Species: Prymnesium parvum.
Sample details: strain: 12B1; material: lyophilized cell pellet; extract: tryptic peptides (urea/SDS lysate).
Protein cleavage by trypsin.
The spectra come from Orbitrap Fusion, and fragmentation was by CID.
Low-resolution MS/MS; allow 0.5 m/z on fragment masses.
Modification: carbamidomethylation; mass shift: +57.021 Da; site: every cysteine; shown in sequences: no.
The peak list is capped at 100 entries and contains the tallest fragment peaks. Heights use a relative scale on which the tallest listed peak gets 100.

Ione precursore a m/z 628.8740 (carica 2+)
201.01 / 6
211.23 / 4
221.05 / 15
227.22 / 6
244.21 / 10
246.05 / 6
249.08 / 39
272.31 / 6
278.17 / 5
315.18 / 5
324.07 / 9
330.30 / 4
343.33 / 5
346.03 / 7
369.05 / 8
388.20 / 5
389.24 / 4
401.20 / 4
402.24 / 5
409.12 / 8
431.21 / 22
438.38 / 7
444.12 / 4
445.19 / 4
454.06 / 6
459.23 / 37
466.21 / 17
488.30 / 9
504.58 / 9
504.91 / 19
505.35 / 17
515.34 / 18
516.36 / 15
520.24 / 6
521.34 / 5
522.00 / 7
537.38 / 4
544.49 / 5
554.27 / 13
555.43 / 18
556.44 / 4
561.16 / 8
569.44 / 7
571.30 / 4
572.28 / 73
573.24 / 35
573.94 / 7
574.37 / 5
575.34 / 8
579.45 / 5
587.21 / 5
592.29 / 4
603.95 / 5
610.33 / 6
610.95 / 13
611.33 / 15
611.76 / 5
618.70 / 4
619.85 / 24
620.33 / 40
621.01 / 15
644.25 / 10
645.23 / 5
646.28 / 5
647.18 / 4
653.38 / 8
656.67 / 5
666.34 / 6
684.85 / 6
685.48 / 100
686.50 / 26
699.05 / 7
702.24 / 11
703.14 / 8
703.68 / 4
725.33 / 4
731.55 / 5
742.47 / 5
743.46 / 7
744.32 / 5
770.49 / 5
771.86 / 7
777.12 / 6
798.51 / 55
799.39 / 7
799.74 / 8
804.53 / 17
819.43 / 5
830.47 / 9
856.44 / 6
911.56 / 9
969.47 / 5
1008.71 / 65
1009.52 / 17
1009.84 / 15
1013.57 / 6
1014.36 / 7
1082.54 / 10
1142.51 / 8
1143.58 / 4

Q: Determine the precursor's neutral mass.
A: 1255.733 Da, where the mass equals 2 times (m/z − 1.00728).

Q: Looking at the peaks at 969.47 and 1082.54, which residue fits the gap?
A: For a gap of 113.07, the match is leucine or isoleucine (L/I), with residue mass 113.08.

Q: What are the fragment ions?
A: 401.20 -> y3 +LLR, 515.34 -> y4 +N, 685.48 -> y6 +GL, 798.51 -> y7 +L, 911.56 -> y8 +I, 1008.71 -> y9 +P, 504.91 -> y9++, 249.08 -> b2 +(-17.03)-QH, 459.23 -> b4 +PI, 572.28 -> b5 +L, 742.47 -> b7 +GL, 856.44 -> b8 +N, 969.47 -> b9 +L, 1082.54 -> b10 +L, 554.27 -> b5-H2O, 611.33 -> b6-H2O, 725.33 -> b7-NH3, 221.05 -> a2, 431.21 -> a4, 620.33 -> precursor-H2O++, 573.24 -> b5 isotope, 686.50 -> y6 isotope, 799.39 -> y7 isotope, 1009.52 -> y9 isotope

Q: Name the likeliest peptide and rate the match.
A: (-17.03)-QHPILGLNLLR (99%)

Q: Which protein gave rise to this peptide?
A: PCI domain-containing protein (AB1Y20_017529, A0AB34JLI8), residues 107 to 117.

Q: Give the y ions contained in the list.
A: y3, y4, y6, y7, y8 and y9.